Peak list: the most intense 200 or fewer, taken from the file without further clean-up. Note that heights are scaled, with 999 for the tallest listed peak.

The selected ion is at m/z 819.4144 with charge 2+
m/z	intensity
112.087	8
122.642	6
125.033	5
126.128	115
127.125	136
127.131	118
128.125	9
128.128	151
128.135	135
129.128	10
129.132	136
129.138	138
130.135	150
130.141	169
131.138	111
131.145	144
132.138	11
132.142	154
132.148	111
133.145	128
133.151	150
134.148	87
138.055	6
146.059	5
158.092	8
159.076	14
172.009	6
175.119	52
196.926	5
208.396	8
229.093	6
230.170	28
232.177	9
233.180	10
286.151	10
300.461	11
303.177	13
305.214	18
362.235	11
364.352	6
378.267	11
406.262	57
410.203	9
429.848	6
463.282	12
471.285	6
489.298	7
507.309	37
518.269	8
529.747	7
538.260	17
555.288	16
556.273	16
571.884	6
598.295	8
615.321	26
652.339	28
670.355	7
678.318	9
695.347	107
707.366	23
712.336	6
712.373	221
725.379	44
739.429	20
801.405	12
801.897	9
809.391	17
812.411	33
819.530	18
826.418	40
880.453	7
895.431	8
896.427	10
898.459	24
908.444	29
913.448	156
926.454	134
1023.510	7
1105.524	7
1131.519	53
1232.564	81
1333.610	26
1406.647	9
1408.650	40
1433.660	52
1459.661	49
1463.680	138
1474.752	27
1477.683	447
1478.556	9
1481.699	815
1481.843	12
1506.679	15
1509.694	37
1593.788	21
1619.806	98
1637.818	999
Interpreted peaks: 175.119 = y1 +R | 303.177 = y3 +GA | 518.269 = y5 +SQ | 615.321 = y6 +P | 712.373 = y7 +P | 826.418 = y8 +N | 913.448 = y9 +S | 1131.519 = y10 +W(diox) | 1232.564 = y11 +T | 406.262 = b1 +(tmtpro)-T | 507.309 = b2 +T | 725.379 = b3 +W(diox) | 812.411 = b4 +S | 926.454 = b5 +N | 1023.510 = b6 +P | 158.092 = y1-17 | 286.151 = y3-17 | 598.295 = y6-17 | 695.347 = y7-17 | 809.391 = y8-17 | 895.431 = y9-18 | 896.427 = y9-17 | 489.298 = b2-18 | 707.366 = b3-18 | 908.444 = b5-18 | 378.267 = a1 | 898.459 = a5 | 1637.818 = prec | 410.203 = int. PPSQ | 538.260 = int. PPSQGA | 112.087 = imm(R-17) | 305.214 = cleaved tag | 126.128 = reporter | 127.125 = reporter | 127.131 = reporter | 128.125 = reporter | 128.128 = reporter | 128.135 = reporter | 129.128 = reporter | 129.132 = reporter | 129.138 = reporter | 130.135 = reporter | 130.141 = reporter | 131.138 = reporter | 131.145 = reporter | 132.138 = reporter | 132.142 = reporter | 132.148 = reporter | 133.145 = reporter | 133.151 = reporter | 134.148 = reporter
ID: (tmtpro)-TTW(diox)SNPPSQGAR, probability 0.90
Mass error: +0.8 ppm
Explained intensity: 68%
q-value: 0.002
Source protein: Aspartate aminotransferase (GOT1, A0A9F2N4W2)
Order not shown by the fragments: S8-Q9, G10-A11

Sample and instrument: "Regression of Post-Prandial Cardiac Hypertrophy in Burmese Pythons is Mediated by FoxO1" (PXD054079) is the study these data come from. In terms of species, the sample is from Python bivittatus. The sample: material: heart ventricle tissue; mixed: pooled feeding timepoints (TMT multiplex). The digestion used trypsin. The mass spectrometer was Q Exactive HF-X. The peak lists were processed by MaxQuant, which moves fragments of known charge to their 1+ m/z.